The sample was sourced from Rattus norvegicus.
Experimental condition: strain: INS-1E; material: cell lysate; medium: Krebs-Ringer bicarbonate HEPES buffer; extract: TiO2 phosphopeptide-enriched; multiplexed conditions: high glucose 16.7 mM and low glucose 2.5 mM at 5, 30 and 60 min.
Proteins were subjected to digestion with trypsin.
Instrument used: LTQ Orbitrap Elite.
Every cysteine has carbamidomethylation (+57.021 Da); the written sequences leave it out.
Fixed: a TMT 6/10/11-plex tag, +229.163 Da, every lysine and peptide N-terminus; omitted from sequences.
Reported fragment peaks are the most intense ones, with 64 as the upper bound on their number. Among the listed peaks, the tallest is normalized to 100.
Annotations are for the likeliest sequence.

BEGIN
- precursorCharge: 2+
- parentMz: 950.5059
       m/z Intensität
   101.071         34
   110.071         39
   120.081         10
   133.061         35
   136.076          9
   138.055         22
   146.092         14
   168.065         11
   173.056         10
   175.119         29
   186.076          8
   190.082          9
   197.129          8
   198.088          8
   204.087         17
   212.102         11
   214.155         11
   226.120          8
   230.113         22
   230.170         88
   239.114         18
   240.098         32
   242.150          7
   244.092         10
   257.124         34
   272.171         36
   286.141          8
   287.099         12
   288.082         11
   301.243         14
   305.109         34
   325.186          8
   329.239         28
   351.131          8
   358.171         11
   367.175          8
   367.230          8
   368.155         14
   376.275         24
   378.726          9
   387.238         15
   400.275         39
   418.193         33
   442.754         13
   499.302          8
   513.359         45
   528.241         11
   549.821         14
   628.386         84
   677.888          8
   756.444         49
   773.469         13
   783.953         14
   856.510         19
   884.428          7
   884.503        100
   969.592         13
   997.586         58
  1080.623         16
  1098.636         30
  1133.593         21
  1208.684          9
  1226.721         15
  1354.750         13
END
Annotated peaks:
| m/z | ion |
|---|---|
| 884.50 | b6+ |
| 230.17 | tag ion |
| 628.39 | b4+ |
| 997.59 | b7+ |
| 756.44 | b5+ |
| 513.36 | b3+ |
| 400.28 | b2+ |
| 133.06 | y1+ |
| 101.07 | immonium Q |
| 305.11 | y3+ |
| 257.12 | internal QQ |
| 418.19 | y4+ |
| 1098.64 | b8+ |
| 329.24 | b1+ |
| 230.11 | internal TQ |
| 856.51 | a6+ |
| 1080.62 | b8-H2O+ |
| 301.24 | a1+ |
| 969.59 | a7+ |
| 1354.75 | b10+ |
| 287.10 | y3-H2O+ |
| 214.16 | internal QL-CO |
| 212.10 | internal TQ-H2O |
| 358.17 | internal TQQ |
| 288.08 | y3-NH3+ |
| 173.06 | y2-NH3+ |
| 244.09 | internal DQ |
| 1208.68 | b9-H2O+ |
| 190.08 | y2+ |
| 286.14 | internal LN(+0.98)G |
| 242.15 | internal QL |
Likeliest peptide: VAIDQQLTQQQLN(+0.98)GN (0.98)
Calculated mass: 1898.9901 Da
Explained intensity: 65%
Protein: PHD finger protein 6 (Phf6, A6KUK6)
Position in protein: 350-364
Precursor neutral mass: 1898.997 Da
Order not fixed by the main ion series: none